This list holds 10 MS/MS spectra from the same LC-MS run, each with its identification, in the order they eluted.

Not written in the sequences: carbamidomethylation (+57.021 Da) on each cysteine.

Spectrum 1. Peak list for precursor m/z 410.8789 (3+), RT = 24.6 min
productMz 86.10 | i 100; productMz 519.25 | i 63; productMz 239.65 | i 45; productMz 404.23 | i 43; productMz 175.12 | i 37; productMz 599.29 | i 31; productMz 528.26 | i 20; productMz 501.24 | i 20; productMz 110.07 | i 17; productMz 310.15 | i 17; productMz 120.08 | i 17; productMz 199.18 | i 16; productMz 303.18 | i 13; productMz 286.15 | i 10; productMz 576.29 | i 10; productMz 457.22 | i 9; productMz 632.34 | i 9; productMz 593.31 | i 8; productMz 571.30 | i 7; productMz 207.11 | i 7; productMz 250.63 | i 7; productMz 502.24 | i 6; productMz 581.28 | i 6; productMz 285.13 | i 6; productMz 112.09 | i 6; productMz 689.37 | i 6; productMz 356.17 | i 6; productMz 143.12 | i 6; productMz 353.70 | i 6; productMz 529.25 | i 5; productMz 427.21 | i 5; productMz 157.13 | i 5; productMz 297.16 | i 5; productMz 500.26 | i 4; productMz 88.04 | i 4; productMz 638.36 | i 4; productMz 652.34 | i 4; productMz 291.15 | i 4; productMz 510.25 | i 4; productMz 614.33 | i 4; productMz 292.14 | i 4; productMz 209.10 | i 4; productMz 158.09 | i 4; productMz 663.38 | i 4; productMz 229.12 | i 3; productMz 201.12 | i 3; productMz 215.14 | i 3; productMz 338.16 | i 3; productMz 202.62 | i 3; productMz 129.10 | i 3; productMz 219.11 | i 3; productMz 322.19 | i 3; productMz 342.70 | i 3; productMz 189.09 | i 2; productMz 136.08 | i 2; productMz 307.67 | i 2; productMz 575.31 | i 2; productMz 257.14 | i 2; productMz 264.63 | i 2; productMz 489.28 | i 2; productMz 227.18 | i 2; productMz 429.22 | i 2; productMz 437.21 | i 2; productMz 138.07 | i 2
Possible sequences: {"TAHFAALDTQR": "99%"}
Chemical formula: C53H83N17O17; Error: -0.3 ppm; Protein: ATPase involved in DNA repair (FRAAL0957, Q0RS42)
Peak identities: immonium L/I (86.10) | y4 (519.25) | y3 (404.23) | y1 (175.12) | b6 (599.29) | b5 (528.26) | y4-H2O (501.24) | immonium H (110.07) | b3 (310.15) | immonium F (120.08) | y2 (303.18) | y2-NH3 (286.15) | b4 (457.22) | y5 (632.34) | a6 (571.30) | b6-H2O (581.28) | internal HF (285.13) | immonium R-NH3 (112.09) | internal AHFA (427.21) | a5 (500.26) | immonium D (88.04) | b6-H2O^2 (291.15) | b5-H2O (510.25) | y5-H2O (614.33) | b3-H2O (292.14) | internal AH (209.10) | y1-NH3 (158.09) | internal LD (229.12) | internal LD-CO (201.12) | y3^2 (202.62) | internal FA (219.11) | y5-H2O^2 (307.67) | internal HF-CO (257.14) | b5^2 (264.63) | a4 (429.22)

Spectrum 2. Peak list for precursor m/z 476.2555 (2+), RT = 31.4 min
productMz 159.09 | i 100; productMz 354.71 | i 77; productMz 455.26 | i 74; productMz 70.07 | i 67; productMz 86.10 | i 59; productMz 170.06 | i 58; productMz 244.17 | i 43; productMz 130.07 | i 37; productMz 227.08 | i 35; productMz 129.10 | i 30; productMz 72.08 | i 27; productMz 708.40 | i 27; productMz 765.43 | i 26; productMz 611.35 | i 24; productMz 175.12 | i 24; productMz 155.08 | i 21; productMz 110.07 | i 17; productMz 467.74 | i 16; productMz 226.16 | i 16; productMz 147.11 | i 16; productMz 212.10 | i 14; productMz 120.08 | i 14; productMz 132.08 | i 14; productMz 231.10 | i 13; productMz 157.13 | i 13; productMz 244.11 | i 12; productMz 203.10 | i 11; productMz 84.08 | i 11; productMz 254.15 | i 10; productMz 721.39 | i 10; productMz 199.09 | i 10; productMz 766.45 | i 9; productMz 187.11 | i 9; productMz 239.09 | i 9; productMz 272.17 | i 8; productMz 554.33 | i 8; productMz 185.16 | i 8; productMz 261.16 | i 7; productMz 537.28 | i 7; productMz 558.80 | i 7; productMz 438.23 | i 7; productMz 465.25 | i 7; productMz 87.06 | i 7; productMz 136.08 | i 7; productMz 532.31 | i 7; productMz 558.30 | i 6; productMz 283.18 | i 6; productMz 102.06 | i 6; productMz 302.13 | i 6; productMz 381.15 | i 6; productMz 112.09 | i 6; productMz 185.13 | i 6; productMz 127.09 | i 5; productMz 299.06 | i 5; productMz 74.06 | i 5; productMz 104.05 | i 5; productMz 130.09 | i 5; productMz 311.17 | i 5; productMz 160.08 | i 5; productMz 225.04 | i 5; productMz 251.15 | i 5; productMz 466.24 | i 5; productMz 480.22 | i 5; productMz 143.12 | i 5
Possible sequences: {"WGPGVPNPK": "99%"}
Chemical formula: C45H66N12O11; Error: -1.0 ppm; Protein: 3-hydroxyacyl-CoA dehydrogenase (FRAAL3974, Q0RIQ1)
Peak identities: immonium W (159.09) | y7^2 (354.71) | y4 (455.26) | immonium P (70.07) | y2 (244.17) | y1-H2O (129.10) | immonium V (72.08) | y7 (708.40) | y8 (765.43) | y6 (611.35) | internal GP (155.08) | precursor-NH3^2 (467.74) | y2-H2O (226.16) | y1 (147.11) | internal PN (212.10) | b2 (244.11) | immonium K-NH3 (84.08) | internal PGV (254.15) | y5 (554.33) | y4-NH3 (438.23) | internal PGVPN (465.25) | immonium N (87.06) | internal GP-CO (127.09) | y1-NH3 (130.09) | internal VPN (311.17)

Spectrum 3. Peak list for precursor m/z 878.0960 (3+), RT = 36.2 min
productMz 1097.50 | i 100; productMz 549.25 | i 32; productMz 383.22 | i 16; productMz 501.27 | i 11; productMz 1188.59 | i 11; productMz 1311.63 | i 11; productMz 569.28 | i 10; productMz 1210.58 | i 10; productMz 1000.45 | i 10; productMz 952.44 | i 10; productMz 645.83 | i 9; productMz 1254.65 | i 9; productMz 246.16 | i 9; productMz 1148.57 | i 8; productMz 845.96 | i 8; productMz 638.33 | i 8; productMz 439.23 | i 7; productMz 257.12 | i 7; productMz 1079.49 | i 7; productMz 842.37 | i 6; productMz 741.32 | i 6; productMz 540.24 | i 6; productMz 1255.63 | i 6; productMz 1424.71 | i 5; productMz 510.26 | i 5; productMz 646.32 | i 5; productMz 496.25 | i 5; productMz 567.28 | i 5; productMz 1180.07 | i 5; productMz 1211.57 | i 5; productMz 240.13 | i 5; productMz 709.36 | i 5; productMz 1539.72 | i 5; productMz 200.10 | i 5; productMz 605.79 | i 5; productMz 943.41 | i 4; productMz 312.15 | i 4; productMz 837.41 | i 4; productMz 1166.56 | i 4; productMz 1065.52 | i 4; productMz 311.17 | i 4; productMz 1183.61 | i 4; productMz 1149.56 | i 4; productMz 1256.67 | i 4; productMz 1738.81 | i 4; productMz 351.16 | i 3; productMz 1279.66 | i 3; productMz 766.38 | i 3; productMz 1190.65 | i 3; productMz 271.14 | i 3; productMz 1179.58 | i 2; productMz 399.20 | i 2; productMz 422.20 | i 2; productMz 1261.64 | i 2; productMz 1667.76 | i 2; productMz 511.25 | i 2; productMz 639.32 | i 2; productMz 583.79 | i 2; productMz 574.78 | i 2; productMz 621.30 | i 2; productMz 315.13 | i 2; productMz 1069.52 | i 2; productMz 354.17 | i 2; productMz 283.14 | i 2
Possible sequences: {"GAQPAAAQAQAQDLTLPGTTGDADHAR": "99%"}
Chemical formula: C108H174N36O41; Error: +0.9 ppm; Protein: Adenylate cyclase (FRAAL6555, Q0RBK6)
Peak identities: y11 (1097.50) | y11^2 (549.25) | y3 (383.22) | y24^2 (1188.59) | y13 (1311.63) | y5 (569.28) | y12 (1210.58) | y10 (1000.45) | y2 (246.16) | b3 (257.12) | y11-H2O (1079.49) | y8 (842.37) | y7 (741.32) | y11-H2O^2 (540.24) | y14 (1424.71) | internal PAAAQA (510.26) | b6 (496.25) | b7 (567.28) | y24-NH3^2 (1180.07) | internal PAA (240.13) | y15 (1539.72) | internal AQ (200.10) | y12^2 (605.79) | y9 (943.41) | internal PAAA (311.17) | y17 (1738.81) | b9 (766.38) | internal AAQ (271.14) | y24-H2O^2 (1179.58) | internal AQAQ (399.20) | y16 (1667.76) | internal AQD (315.13) | b4 (354.17)

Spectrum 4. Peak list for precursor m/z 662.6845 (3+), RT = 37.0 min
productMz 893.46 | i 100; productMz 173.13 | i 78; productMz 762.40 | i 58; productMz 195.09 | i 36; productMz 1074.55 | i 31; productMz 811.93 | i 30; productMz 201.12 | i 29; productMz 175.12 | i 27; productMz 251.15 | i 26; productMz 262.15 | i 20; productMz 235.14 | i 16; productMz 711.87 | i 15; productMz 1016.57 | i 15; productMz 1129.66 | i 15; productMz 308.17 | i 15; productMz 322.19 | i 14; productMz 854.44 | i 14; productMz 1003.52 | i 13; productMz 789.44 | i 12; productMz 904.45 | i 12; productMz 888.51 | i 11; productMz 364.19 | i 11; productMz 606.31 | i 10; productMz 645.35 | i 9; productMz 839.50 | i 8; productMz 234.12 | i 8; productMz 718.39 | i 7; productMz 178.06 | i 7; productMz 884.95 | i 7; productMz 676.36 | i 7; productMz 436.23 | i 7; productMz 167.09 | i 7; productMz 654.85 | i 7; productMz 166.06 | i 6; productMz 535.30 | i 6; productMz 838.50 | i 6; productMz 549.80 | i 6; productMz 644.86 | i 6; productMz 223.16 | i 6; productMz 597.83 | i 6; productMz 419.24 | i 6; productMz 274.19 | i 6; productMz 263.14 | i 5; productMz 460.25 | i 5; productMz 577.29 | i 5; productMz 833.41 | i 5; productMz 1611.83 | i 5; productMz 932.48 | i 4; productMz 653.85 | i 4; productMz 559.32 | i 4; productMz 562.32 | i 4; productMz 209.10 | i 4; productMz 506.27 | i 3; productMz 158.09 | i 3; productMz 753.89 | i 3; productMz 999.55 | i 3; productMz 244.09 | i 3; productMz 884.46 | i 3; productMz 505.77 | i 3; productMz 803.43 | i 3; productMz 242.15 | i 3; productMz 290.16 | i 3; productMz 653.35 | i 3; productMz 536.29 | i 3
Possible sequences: {"TVYVTNNALRPPAEVADR": "99%"}
Chemical formula: C86H140N26O28; Error: -0.7 ppm; Protein: Pyridoxal phosphate phosphatase (FRAAL5187, Q0RFB9)
Peak identities: y16^2 (893.46) | a2 (173.13) | y14^2 (762.40) | y15^2 (811.93) | b2 (201.12) | y1 (175.12) | y13^2 (711.87) | y8 (854.44) | b3 (364.19) | y16-NH3^2 (884.95) | y12^2 (654.85) | y11^2 (597.83) | y4 (460.25) | y10^2 (562.32) | y9^2 isotope (506.27) | y1-NH3 (158.09) | y14-NH3^2 (753.89) | y16-H2O^2 (884.46) | y9^2 (505.77) | y15-NH3^2 (803.43)

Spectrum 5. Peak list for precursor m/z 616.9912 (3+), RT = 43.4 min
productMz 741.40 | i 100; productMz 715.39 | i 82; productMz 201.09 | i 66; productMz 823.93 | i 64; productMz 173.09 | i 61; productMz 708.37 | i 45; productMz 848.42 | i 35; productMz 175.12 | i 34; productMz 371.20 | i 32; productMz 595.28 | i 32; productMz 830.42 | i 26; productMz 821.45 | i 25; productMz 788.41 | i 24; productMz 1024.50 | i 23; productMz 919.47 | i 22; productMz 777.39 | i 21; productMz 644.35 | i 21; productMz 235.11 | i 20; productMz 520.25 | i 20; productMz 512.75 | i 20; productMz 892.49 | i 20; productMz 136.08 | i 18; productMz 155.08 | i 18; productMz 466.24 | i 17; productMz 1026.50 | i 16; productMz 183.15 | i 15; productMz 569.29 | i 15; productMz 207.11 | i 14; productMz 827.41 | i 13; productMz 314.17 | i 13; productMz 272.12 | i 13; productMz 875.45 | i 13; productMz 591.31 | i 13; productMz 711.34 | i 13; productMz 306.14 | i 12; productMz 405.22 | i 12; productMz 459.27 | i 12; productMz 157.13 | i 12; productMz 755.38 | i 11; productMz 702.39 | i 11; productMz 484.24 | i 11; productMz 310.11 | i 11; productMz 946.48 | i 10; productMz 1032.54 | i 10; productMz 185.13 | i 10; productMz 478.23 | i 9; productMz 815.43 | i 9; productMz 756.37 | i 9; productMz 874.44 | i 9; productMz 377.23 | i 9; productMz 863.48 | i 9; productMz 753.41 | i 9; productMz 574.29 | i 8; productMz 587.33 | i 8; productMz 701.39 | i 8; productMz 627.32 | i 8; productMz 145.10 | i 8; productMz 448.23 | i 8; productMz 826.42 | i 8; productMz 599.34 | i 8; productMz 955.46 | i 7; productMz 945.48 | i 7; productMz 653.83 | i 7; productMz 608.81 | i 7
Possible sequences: {"YAAVVLGM[Oxidation]TSVPGQAVNR": "90%"}
Chemical formula: C80H133N23O25S; Error: -2.5 ppm; Protein: Probable acetyl-CoA acetyltransferase (FRAAL3973, Q0RIQ2)
Peak identities: y7 (741.40) | y1 (175.12) | y7^2 (371.20) | y6 (644.35) | b2 (235.11) | immonium Y (136.08) | a2 (207.11) | b3 (306.14) | b4 (405.22) | y4 (459.27) | y5 (587.33) | y6-NH3 (627.32)
Another precursor seems to contribute: AELAAWETVSR (2+, m/z 616.82): b2 (201.09) | b3 (314.17) | y5 (591.31) | y6 (777.39) | y8 (919.47) | y9 (1032.54)

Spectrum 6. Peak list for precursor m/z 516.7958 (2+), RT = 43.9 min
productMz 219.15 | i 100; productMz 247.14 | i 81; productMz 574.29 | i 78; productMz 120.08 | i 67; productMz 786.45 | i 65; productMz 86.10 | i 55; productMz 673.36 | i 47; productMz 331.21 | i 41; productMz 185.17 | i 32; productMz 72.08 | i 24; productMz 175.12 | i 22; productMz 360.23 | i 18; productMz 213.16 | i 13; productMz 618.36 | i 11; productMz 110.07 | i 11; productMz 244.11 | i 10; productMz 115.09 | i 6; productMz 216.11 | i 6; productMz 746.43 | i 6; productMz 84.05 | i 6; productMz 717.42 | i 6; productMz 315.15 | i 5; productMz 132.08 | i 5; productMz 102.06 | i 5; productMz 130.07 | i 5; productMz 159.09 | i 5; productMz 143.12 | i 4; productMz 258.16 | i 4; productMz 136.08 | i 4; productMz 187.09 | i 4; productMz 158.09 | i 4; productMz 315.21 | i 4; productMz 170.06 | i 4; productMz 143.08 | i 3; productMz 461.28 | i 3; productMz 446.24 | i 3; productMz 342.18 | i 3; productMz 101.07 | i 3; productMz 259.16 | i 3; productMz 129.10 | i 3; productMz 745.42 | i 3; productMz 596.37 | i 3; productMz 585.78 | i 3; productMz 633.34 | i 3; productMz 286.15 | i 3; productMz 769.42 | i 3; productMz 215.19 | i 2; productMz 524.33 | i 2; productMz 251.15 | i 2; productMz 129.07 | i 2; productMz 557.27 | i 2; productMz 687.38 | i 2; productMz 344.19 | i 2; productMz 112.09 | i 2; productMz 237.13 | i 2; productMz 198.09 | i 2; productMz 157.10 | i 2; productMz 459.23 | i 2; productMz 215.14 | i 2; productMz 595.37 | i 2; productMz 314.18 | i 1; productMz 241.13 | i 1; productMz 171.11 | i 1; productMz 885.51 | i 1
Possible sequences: {"FVLVGADGVR": "99%"}
Chemical formula: C47H77N13O13; Error: +0.6 ppm; Protein: Helicase (FRAAL0248, Q0RU19)
Peak identities: a2 (219.15) | b2 (247.14) | y6 (574.29) | immonium F (120.08) | y8 (786.45) | immonium L/I (86.10) | y7 (673.36) | y3 (331.21) | internal VL-CO (185.17) | immonium V (72.08) | y1 (175.12) | b3 (360.23) | internal VL (213.16) | y1-NH3 (158.09) | y4 (446.24) | internal GA-CO (101.07) | internal VG-CO (129.10) | y8-NH3 (769.42) | internal GA (129.07) | y6-NH3 (557.27) | immonium R-NH3 (112.09) | internal VG (157.10) | y3-NH3 (314.18) | y9 (885.51)

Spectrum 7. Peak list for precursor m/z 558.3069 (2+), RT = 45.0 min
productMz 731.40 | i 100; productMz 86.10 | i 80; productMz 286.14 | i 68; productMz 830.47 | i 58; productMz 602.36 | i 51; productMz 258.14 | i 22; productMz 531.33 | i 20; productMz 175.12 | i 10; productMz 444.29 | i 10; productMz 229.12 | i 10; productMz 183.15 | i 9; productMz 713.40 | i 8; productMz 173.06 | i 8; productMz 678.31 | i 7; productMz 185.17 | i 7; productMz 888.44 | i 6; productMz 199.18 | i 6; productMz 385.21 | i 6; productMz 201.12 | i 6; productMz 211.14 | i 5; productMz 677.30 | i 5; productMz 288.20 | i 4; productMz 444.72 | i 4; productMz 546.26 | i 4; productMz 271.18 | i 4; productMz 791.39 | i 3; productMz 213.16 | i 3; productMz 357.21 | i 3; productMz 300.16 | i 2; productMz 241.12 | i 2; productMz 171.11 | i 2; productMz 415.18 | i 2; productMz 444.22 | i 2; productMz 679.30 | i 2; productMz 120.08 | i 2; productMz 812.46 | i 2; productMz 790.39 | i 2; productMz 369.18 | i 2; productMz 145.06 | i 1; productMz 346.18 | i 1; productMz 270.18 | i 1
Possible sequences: {"DGLVEASGVLR": "99%"}
Chemical formula: C47H82N14O17; Error: +0.9 ppm; Protein: Fumarate hydratase class II (fumC, Q0RCP9)
Peak identities: y7 (731.40) | immonium L/I (86.10) | b3 (286.14) | y8 (830.47) | y6 (602.36) | a3 (258.14) | y5 (531.33) | y1 (175.12) | y4 (444.29) | internal VE (229.12) | y7-H2O (713.40) | b2 (173.06) | internal LV-CO (185.17) | b4 (385.21) | internal VE-CO (201.12) | y2 (288.20) | y2-NH3 (271.18) | internal LV (213.16) | a4 (357.21) | internal VEA (300.16) | internal GL (171.11) | y8-H2O (812.46) | a2 (145.06) | internal GLV (270.18)

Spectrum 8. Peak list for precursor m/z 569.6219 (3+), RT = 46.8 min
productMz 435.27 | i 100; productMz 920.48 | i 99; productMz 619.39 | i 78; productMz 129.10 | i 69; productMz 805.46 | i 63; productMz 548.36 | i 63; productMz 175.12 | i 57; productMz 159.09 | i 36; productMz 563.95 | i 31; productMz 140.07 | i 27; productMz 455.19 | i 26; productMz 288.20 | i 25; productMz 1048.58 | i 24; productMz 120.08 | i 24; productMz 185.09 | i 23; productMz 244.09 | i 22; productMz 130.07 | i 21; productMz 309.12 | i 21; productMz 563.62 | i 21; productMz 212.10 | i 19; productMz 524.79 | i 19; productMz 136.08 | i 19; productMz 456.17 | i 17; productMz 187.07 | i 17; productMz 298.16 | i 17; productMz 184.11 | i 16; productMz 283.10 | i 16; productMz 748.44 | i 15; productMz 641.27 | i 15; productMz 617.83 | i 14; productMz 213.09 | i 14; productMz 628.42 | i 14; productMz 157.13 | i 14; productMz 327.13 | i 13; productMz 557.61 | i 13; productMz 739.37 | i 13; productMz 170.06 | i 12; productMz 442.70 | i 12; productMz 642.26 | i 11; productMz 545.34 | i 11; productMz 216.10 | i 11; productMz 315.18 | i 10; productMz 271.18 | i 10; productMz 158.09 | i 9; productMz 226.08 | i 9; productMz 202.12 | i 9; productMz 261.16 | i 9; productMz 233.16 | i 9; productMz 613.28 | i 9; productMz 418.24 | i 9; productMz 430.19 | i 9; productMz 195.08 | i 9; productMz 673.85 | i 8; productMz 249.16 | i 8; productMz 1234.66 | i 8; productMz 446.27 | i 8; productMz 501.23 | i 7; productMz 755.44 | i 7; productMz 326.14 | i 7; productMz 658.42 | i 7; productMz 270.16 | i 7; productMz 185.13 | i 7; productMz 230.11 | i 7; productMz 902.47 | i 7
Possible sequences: {"QTNEWKDGEALFLR": "99%"}
Chemical formula: C76H115N21O24; Error: +0.9 ppm; Protein: Single-stranded DNA-binding protein (ssb, Q0RAR5)
Peak identities: y3 (435.27) | y8 (920.48) | y5 (619.39) | y7 (805.46) | y4 (548.36) | y1 (175.12) | immonium W (159.09) | precursor-H2O^3 isotope (563.95) | b4-H2O (455.19) | y2 (288.20) | y9 (1048.58) | immonium F (120.08) | internal NE (244.09) | precursor-H2O^3 (563.62) | b2-H2O (212.10) | y9^2 (524.79) | b4-NH3 (456.17) | internal GE (187.07) | y6 (748.44) | b5-H2O (641.27) | y10^2 (617.83) | b2-NH3 (213.09) | internal AL-CO (157.13) | b3-NH3 (327.13) | y12^2 (739.37) | b7-H2O^2 (442.70) | internal TN (216.10) | internal WK (315.18) | y2-NH3 (271.18) | y1-NH3 (158.09) | internal NE-H2O (226.08) | a2 (202.12) | internal LF (261.16) | internal LF-CO (233.16) | y3-NH3 (418.24) | y11-NH3^2 (673.85) | y10 (1234.66) | b3-H2O (326.14) | internal AL (185.13) | b2 (230.11) | y8-H2O (902.47)

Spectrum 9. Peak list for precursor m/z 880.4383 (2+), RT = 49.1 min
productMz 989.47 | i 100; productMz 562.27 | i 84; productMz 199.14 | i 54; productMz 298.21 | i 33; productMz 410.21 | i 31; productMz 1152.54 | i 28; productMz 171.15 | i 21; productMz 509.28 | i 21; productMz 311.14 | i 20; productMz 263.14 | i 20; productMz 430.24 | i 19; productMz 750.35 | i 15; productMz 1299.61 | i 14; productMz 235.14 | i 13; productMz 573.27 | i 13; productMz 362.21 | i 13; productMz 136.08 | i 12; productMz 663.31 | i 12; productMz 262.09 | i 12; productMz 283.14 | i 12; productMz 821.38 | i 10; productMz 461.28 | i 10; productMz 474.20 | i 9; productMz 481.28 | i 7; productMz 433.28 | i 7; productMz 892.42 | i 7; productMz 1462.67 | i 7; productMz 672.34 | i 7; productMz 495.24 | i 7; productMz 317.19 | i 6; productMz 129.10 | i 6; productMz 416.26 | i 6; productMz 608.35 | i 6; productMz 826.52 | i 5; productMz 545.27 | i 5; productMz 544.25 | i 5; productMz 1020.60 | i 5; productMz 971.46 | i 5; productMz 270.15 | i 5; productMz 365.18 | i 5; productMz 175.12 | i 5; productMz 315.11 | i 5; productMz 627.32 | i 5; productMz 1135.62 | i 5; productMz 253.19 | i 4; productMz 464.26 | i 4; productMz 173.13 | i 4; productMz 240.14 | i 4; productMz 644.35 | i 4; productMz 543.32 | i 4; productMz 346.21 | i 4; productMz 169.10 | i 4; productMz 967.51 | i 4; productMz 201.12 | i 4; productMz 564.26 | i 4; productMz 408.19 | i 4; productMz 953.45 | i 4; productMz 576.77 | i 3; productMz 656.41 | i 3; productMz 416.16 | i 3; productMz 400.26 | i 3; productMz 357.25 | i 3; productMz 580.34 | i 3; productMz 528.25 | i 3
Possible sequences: {"VVVYFYPAASTPGCTK": "99%"}
Chemical formula: C82H122N18O23S; Error: -1.7 ppm; Protein: thioredoxin-dependent peroxiredoxin (FRAAL1523, Q0RQJ5)
Peak identities: y10 (989.47) | y5 (562.27) | b2 (199.14) | b3 (298.21) | internal VYF (410.21) | y11 (1152.54) | a2 (171.15) | internal VVYF (509.28) | internal YF (311.14) | internal VY (263.14) | y7 (750.35) | y12 (1299.61) | internal VY-CO (235.14) | internal VYFY (573.27) | internal VVY (362.21) | immonium Y (136.08) | y6 (663.31) | internal YF-CO (283.14) | y8 (821.38) | b4 (461.28) | internal YFY (474.20) | a4 (433.28) | y9 (892.42) | y13 (1462.67) | y10^2 (495.24) | y1-H2O (129.10) | b5 (608.35) | y5-H2O (544.25) | y10-H2O (971.46) | internal PGC (315.11) | internal PAA (240.14) | internal PA (169.10) | y3 (408.19) | y11^2 (576.77) | internal TPGC (416.16)
Another precursor seems to contribute: TCVEAFMNSGKDYDGHGLLIPTGR (3+, m/z 880.09): y1 (175.12) | b2 (262.09) | y4 (430.24) | y5 (543.32) | y6 (656.41) | y8 (826.52) | y10 (1020.60) | y11 (1135.62)

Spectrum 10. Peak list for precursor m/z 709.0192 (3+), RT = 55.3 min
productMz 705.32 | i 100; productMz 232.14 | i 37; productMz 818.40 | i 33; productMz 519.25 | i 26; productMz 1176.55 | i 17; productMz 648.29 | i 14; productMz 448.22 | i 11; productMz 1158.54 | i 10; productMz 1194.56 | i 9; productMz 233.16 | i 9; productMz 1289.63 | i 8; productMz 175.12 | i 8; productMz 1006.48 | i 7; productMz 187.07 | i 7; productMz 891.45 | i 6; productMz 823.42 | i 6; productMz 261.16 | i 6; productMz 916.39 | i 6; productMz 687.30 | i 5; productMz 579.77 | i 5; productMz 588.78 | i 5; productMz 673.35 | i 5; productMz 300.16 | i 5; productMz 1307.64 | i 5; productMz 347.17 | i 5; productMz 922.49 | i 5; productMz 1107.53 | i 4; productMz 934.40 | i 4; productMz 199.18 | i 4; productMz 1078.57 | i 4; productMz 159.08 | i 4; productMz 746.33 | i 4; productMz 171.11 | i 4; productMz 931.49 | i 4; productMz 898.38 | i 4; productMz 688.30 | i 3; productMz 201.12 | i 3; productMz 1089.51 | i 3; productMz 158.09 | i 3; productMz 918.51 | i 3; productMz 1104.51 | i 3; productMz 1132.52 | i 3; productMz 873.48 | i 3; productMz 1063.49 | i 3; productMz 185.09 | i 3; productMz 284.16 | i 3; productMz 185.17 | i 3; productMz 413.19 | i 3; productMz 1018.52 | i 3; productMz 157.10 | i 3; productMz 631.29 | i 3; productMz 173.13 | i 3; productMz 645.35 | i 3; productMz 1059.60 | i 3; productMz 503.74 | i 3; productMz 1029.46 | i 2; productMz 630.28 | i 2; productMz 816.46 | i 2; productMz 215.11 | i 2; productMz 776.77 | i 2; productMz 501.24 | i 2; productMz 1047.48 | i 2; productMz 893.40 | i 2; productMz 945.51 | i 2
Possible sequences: {"LFFQHFADTSLLGEATDGR": "99%"}
Chemical formula: C96H141N25O30; Error: +3.8 ppm; Protein: N-acetyltransferase domain-containing protein (FRAAL3741, Q0RJC8)
Peak identities: y7 (705.32) | y2 (232.14) | y8 (818.40) | y5 (519.25) | b10-H2O (1176.55) | y6 (648.29) | y4 (448.22) | b10 (1194.56) | a2 (233.16) | b11-H2O (1289.63) | y1 (175.12) | b8 (1006.48) | internal AD (187.07) | b7 (891.45) | b2 (261.16) | y7-H2O (687.30) | b10-H2O^2 (588.78) | b5 (673.35) | internal LGE (300.16) | b11 (1307.64) | y3 (347.17) | b9 (1107.53) | internal AD-CO (159.08) | internal LG (171.11) | y9 (931.49) | y7-NH3 (688.30) | internal SL (201.12) | b9-H2O (1089.51) | y1-NH3 (158.09) | internal FQH (413.19) | y10 (1018.52) | internal SL-CO (173.13) | a5 (645.35) | b8^2 (503.74) | y2-NH3 (215.11) | y5-H2O (501.24)

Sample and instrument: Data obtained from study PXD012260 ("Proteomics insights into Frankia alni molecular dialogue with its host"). Sample: Frankia alni ACN14a. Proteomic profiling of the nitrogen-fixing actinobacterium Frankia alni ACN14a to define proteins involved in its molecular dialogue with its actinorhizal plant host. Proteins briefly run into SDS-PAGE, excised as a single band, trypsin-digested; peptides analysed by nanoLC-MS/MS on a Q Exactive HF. Recorded for this sample: strain: ACN14a. Digested with trypsin.